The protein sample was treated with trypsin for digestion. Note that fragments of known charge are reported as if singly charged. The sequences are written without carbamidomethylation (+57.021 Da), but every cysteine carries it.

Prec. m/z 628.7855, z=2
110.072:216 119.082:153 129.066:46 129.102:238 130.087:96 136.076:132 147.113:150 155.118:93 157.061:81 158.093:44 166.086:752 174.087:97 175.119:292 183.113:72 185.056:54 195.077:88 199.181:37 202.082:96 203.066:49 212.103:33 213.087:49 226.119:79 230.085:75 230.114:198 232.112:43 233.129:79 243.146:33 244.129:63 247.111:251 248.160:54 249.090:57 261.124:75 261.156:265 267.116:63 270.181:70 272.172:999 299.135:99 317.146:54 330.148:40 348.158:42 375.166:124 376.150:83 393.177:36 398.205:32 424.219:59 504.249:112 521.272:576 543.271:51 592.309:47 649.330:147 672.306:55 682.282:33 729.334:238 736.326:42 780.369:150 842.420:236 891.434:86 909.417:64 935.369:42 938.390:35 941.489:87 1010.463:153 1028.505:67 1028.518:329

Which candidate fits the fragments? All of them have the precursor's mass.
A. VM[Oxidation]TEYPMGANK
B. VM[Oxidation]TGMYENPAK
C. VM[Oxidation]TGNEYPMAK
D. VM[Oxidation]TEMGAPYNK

D (VM[Oxidation]TEMGAPYNK). Matched b and y ion counts: 7 for A, 5 for B, 5 for C and 11 for D.

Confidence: confident, 99%
Fragment assignments: 129.102 -> y1-H2O, 130.087 -> y1-NH3, 136.076 -> Y immonium, 147.113 -> y1, 183.113 -> b2-CH4SO, 226.119 -> int. GAP, 243.146 -> y2-H2O, 244.129 -> y2-NH3, 247.111 -> b2, 261.156 -> y2, 330.148 -> b3-H2O, 348.158 -> b3, 375.166 -> int. PYN, 424.219 -> y3, 504.249 -> y4-NH3, 521.272 -> y4, 592.309 -> y5, 649.330 -> y6, 672.306 -> b7-CH4SO, 780.369 -> y7, 909.417 -> y8, 1010.463 -> y9